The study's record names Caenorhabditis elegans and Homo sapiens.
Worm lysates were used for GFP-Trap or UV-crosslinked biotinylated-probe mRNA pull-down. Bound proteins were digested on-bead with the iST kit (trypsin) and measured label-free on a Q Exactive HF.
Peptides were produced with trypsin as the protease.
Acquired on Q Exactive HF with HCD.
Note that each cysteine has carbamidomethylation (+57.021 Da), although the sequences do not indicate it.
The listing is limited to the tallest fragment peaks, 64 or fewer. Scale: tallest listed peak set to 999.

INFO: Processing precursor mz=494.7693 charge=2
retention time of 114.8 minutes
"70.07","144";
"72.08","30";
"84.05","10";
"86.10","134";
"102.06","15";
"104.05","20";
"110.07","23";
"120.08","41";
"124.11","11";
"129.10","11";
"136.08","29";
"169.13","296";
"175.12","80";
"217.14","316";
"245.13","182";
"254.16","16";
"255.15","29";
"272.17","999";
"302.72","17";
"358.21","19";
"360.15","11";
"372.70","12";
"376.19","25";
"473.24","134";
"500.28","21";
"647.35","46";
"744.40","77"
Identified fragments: immonium P 70.07 | immonium L/I 86.10 | immonium M 104.05 | immonium F 120.08 | y1 175.12 | a2 217.14 | b2 245.13 | y2-H2O 254.16 | y2-NH3 255.15 | y2 272.17 | int. PFI 358.21 | y6++ 372.70 | int. FID 376.19 | int. PFID 473.24 | y4 500.28 | y5 647.35 | y6 744.40
Putative peptide: LMPFIDPR, 98%
Mods: none; Calculated monoisotopic mass: 987.5212 Da; Explained intensity: 84%; Bond coverage: 5 of 7; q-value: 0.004; Protein: Integrin beta pat-3 (pat-3, Q27874); Protein positions: 201-208; Protein's organism: Caenorhabditis elegans; Measured neutral mass: 987.524 Da; Stretches of unproven order: L1-M2, I5-D6